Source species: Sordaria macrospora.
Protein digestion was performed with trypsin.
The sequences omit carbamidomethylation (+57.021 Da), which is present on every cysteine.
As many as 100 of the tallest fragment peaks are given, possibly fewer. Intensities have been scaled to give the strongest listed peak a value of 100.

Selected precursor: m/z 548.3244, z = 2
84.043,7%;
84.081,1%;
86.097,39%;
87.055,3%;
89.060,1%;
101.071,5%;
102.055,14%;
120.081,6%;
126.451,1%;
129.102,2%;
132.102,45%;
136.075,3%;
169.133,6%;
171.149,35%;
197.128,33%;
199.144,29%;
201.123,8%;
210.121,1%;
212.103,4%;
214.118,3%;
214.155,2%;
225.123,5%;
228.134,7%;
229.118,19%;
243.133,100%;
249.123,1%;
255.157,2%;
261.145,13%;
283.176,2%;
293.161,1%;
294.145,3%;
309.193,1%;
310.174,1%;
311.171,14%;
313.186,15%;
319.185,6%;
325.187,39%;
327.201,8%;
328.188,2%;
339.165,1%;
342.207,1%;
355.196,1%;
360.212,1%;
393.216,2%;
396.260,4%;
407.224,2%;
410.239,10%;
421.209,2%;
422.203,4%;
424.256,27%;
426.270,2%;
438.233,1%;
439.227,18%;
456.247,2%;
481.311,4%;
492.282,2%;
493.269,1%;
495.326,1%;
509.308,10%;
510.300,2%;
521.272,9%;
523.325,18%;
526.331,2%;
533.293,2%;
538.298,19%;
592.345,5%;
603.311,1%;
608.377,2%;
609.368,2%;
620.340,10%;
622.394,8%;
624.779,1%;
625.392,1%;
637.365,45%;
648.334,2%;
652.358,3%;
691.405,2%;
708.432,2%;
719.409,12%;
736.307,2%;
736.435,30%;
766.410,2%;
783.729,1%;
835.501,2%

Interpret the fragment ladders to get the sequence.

Precursor m/z = 548.3244, charge = 2+, neutral mass = 1094.634 Da.

y ladder, read from the C-terminal end, beginning with water plus a proton (19.018):
y1 132.102: +113.084 = L/I
y2 261.145: +129.043 = E
y3 360.212: +99.067 = V
Going from the last y ion to the whole peptide (MH+): 735.43 = residues not identified by this step

Starting from a proton (1.007), the b series reads from the N-terminus:
b2 199.144: +198.137 = a mass that would fit V + V
b3 313.186: +114.042 = N
b4 410.239: +97.053 = P
b5 509.308: +99.069 = V
b6 637.365: +128.057 = Q
b7 736.435: +99.070 = V
b8 835.501: +99.066 = V
Between the last b ion and the whole peptide (MH+ - H2O): 242.13 = a gap that could be E + L/I, or K + N

That gives <gap 198.137>NPVQVVEL; these steps do not settle the rest. L is written for L/I.

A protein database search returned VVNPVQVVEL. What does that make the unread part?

Gap 198.137 -> VV (198.137)
Its calculated mass is 1094.634 Da, and the precursor gives 1094.634.

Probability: 99%
Peak identities:
ion	m/z
y2-H2O	243.133
b6	637.365
y1	132.102
immonium L/I	86.097
PVQ internal	325.187
a2	171.149
PV internal	197.128
b7	736.435
b2	199.144
PVQV internal	424.256
VE internal	229.118
NPVQ internal	439.227
PVQVV internal	523.325
b3	313.186
VNP internal	311.171
immonium E	102.055
y2	261.145
b7-NH3	719.409
b4	410.239
b6-NH3	620.340
b5	509.308
VQV internal	327.201
VE-CO internal	201.123
immonium E-H2O	84.043
VQ internal	228.134
PV-CO internal	169.133
immonium Q	101.071
NP internal	212.103
a5	481.311
VN internal	214.118
immonium N	87.055
QVVE internal	456.247
VVE internal	328.188
b5-NH3	492.282
VQVV internal	426.270
a6	609.368
b8	835.501
b4-NH3	393.216
y3	360.212
VVE-H2O internal	310.174